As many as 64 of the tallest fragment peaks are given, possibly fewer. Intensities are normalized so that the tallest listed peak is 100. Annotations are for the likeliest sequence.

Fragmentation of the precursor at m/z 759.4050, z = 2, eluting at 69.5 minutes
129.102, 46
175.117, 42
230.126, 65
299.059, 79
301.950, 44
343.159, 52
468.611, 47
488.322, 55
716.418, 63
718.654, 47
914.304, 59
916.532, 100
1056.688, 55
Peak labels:
175.117  y1
343.159  b3
488.322  y4
716.418  y6
916.532  y8
Likeliest peptide: ENVMQSLIDLLSR
Confidence: 0.90
Modifications: none | Molecular formula: C64H112N18O22S | Backbone bonds with an ion: 5 of 12 | From protein: Putative exportin 1 (TGGT1_249530, S7V0R9) | Residues: 1021-1033 | Neutral mass: 1516.795 Da | Residues whose order the peaks leave open: E1-V3, M4-Q5, S6-L7, I8-D9, L10-S12

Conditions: The sample was obtained from Toxoplasma gondii GT1. RON4 immunoprecipitate run into SDS-PAGE gel, in-gel trypsin digestion, nanoLC (Easy nLC 1000, C18) on Q Exactive Plus Orbitrap. Protease: trypsin. The experiment used Q Exactive Plus as its mass spectrometer.